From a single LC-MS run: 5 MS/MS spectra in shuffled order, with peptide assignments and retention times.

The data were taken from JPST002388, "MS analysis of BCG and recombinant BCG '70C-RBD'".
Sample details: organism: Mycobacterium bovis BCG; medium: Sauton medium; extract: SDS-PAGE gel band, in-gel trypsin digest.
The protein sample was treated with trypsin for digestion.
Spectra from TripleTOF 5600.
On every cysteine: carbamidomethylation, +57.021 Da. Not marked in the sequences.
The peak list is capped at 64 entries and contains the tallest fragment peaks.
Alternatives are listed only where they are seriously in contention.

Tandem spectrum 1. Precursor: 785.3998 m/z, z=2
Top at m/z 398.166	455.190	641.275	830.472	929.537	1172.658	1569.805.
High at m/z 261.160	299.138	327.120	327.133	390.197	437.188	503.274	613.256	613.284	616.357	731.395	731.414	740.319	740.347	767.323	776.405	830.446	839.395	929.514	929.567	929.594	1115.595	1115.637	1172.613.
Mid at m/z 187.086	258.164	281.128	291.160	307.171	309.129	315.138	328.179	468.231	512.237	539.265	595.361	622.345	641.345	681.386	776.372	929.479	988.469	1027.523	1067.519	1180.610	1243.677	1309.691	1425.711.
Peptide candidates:
- [Gln->pyro-Glu]-QSGAAGWVVDLLEGGK (confidence 0.99)
Annotated peaks: 261.160 y3 | 390.197 y4 | 503.274 y5 | 616.357 y6 | 731.395 y7 | 830.472 y8 | 929.537 y9 | 1115.595 y10 | 1172.613 y11 | 1243.677 y12 | 622.345 y12++ | 327.133 b4 | 398.166 b5 | 455.190 b6 | 641.275 b7 | 740.347 b8 | 839.395 b9 | 1067.519 b11 | 1180.610 b12 | 299.138 a4 | 776.405 prec-H2O++ | 1569.805 prec
Retention time: 27.2 min

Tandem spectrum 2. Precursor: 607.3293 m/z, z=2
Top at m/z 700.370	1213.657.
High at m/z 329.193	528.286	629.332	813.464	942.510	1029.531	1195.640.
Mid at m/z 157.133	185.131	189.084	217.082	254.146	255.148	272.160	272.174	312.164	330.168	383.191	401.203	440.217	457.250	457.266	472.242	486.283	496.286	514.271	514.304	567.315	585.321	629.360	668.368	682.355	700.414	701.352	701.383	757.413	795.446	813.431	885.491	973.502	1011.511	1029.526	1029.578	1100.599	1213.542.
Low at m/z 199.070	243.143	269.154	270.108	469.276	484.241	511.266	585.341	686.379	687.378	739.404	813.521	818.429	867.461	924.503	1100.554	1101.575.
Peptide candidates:
- LASELATAQGPR (confidence 0.99)
Annotated peaks: 272.174 y2 | 329.193 y3 | 457.250 y4 | 528.286 y5 | 629.332 y6 | 700.370 y7 | 813.464 y8 | 942.510 y9 | 1029.531 y10 | 1100.554 y11 | 185.131 b2 | 272.160 b3 | 401.203 b4 | 585.321 b6 | 686.379 b7 | 757.413 b8 | 255.148 y2-NH3 | 312.164 y3-NH3 | 440.217 y4-NH3 | 511.266 y5-NH3 | 682.355 y7-H2O | 795.446 y8-H2O | 924.503 y9-H2O | 1011.511 y10-H2O | 254.146 b3-H2O | 383.191 b4-H2O | 496.286 b5-H2O | 567.315 b6-H2O | 668.368 b7-H2O | 739.404 b8-H2O | 867.461 b9-H2O | 157.133 a2 | 1213.657 prec | 199.070 internal-SE-H2O | 217.082 internal-SE | 330.168 internal-SEL
Retention time: 14.9 min

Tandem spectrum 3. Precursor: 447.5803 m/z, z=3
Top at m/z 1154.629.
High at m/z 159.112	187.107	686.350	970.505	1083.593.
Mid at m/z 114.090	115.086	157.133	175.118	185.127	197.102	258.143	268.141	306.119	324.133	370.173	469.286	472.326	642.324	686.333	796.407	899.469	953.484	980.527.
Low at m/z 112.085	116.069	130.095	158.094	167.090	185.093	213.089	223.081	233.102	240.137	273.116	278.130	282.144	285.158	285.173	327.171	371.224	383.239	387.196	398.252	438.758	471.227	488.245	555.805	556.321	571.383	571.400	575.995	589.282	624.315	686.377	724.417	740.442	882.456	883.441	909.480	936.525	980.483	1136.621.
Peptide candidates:
- SVALAGRPTTPDR (confidence 0.99)
Annotated peaks: 175.118 y1 | 387.196 y3 | 488.245 y4 | 686.350 y6 | 899.469 y8 | 970.505 y9 | 1083.593 y10 | 1154.629 y11 | 187.107 b2 | 258.143 b3 | 371.224 b4 | 158.094 y1-NH3 | 273.116 y2-NH3 | 370.173 y3-NH3 | 471.227 y4-NH3 | 882.456 y8-NH3 | 953.484 y9-NH3 | 1136.621 y11-H2O | 240.137 b3-H2O | 936.525 b10-H2O | 159.112 a2 | 157.133 internal-AL-CO | 185.093 internal-PD-CO | 185.127 internal-AL | 213.089 internal-PD | 398.252 internal-LAGR
Retention time: 13.1 min

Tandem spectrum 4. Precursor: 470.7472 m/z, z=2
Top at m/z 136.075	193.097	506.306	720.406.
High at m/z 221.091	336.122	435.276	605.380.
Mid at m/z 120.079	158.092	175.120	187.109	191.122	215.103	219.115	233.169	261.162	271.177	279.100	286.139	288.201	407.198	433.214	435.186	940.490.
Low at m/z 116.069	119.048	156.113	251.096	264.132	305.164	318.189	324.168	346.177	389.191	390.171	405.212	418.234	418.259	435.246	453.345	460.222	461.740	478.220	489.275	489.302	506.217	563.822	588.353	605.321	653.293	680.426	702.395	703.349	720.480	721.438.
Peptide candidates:
- GYDVAFIR (confidence 0.99)
Annotated peaks: 175.120 y1 | 288.201 y2 | 435.276 y3 | 506.306 y4 | 605.380 y5 | 720.406 y6 | 221.091 b2 | 336.122 b3 | 435.186 b4 | 506.217 b5 | 653.293 b6 | 158.092 y1-NH3 | 271.177 y2-NH3 | 489.275 y4-NH3 | 588.353 y5-NH3 | 702.395 y6-H2O | 193.097 a2 | 461.740 prec-H2O++ | 940.490 prec | 187.109 internal-DV-CO | 215.103 internal-DV | 219.115 internal-AF | 261.162 internal-FI | 279.100 internal-YD | 286.139 internal-DVA | 120.079 F immonium | 136.075 Y immonium
Retention time: 19.6 min

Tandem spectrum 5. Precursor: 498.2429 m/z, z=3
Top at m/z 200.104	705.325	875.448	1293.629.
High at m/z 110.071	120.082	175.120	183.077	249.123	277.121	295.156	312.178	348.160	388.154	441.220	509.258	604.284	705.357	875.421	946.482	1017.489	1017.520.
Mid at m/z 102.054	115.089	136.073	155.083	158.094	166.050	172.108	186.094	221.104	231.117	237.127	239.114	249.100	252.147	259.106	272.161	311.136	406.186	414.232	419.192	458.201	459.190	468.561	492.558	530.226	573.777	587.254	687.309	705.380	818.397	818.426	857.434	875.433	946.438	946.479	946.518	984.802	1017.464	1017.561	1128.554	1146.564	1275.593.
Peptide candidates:
- AQFEAAGLTYEHR (confidence 0.99)
Annotated peaks: 175.120 y1 | 312.178 y2 | 441.220 y3 | 604.284 y4 | 705.325 y5 | 818.426 y6 | 875.433 y7 | 946.479 y8 | 1017.520 y9 | 509.258 y9++ | 1146.564 y10 | 573.777 y10++ | 1293.629 y11 | 200.104 b2 | 158.094 y1-NH3 | 295.156 y2-NH3 | 587.254 y4-NH3 | 687.309 y5-H2O | 857.434 y7-H2O | 1128.554 y10-H2O | 1275.593 y11-H2O | 183.077 b2-NH3 | 458.201 b4-H2O | 459.190 b4-NH3 | 530.226 b5-NH3 | 172.108 a2 | 249.123 internal-FE-CO | 259.106 internal-FE-H2O | 272.161 internal-GLT | 277.121 internal-FE | 419.192 internal-FEAA | 102.054 E immonium | 110.071 H immonium | 120.082 F immonium | 136.073 Y immonium
Retention time: 16.9 min